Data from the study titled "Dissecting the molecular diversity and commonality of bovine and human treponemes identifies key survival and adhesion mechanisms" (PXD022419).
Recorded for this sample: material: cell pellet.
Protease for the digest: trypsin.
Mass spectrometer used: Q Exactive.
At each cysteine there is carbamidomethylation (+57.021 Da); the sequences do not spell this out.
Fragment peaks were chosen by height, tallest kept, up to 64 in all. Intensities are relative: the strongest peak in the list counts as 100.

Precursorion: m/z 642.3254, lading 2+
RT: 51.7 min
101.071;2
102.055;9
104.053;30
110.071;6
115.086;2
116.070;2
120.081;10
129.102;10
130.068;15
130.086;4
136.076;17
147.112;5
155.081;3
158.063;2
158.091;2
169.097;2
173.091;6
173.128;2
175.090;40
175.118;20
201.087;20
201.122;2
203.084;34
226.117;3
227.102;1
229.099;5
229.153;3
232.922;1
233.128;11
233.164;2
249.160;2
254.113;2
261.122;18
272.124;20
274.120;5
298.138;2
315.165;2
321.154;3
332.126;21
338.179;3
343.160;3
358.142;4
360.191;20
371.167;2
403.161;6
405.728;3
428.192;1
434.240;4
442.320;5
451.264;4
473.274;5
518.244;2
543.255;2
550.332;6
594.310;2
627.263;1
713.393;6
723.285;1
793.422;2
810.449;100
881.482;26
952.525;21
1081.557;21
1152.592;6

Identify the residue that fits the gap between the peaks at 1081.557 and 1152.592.
The spacing comes out at 71.035. That corresponds to alanine (A), residue mass 71.037.

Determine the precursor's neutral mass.
1282.636 Da, the result of (m/z minus 1.00728) times 2.

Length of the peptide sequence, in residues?
The peptide has 11 residues.

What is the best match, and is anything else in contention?
MAEAAPYVLYR (confident)

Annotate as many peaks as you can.
y6 810.449; a2 175.090; b2 203.084; imm M 104.053; y7 881.482; y8 952.525; y9 1081.557; b3 332.126; y1 175.118; int. PYV 360.191; int. AEA 272.124; int. AE 201.087; int. PY 261.122; imm Y 136.076; int. PY-28 233.128; imm E 102.055; b4 403.161; y4 550.332; y5 713.393; y10 1152.592; int. AE-28 173.091; int. PYVL 473.274; y3 451.264; y3-17 434.240; y2-17 321.154; y2 338.179; int. AEAA 343.160; y6^2 405.728; int. AP 169.097; y1-17 158.091; y6-17 793.422; int. AEA-18 254.113

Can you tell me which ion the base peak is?
m/z 810.449, ion y6, the last 6 residues (PYVLYR), charge 1+.